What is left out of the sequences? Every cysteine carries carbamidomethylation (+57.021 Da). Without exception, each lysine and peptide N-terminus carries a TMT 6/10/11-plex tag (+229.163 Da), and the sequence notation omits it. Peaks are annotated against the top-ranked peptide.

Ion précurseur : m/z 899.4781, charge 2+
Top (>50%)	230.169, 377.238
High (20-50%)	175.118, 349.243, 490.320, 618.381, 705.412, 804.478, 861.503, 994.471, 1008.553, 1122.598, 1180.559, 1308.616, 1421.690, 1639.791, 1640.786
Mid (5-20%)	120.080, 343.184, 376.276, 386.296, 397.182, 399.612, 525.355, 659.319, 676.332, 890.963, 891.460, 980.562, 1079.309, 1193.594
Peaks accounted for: 120.080 (imm. F), 175.118 (y1), 230.169 (tag ion), 349.243 (a1), 377.238 (b1), 490.320 (b2), 618.381 (b3), 659.319 (y5-NH3), 676.332 (y5), 705.412 (b4), 804.478 (b5), 861.503 (b6), 890.963 (p-NH3 2+), 891.460 (p-NH3 2+ iso1), 994.471 (y8), 1008.553 (b7), 1122.598 (b8), 1180.559 (y10), 1308.616 (y11), 1421.690 (y12)
Peptide call: FLQSVGFNPFQER
Assignment confidence: 0.99
Mods: only the fixed ones
Chemical formula: C81[13C]4H125N20[15N]O22
Calculated mass: 1796.9413 Da
Precursor mass error: +0.2 ppm
Explained intensity: 77%
Bonds covered: 9 of 12
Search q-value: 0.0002
Source protein: RAD54-like 2 (S. cerevisiae) (RAD54L2, A0A8V1ABD1)
Residues: 692-704
Species: Gallus gallus
Precursor neutral mass: 1796.942 Da
Order taken from the database: P9-E12

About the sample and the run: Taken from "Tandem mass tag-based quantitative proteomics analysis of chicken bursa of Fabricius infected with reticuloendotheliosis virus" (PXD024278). This one is from Gallus gallus. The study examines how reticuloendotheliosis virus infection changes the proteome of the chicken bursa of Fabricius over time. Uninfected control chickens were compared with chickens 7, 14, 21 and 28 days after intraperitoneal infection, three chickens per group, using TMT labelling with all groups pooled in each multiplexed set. Conditions of this sample: strain: specific-pathogen-free chicken; material: bursa of Fabricius; fraction: 5. Proteins were subjected to digestion with trypsin. Tandem mass spectra were obtained on Q Exactive Plus by means of HCD fragmentation.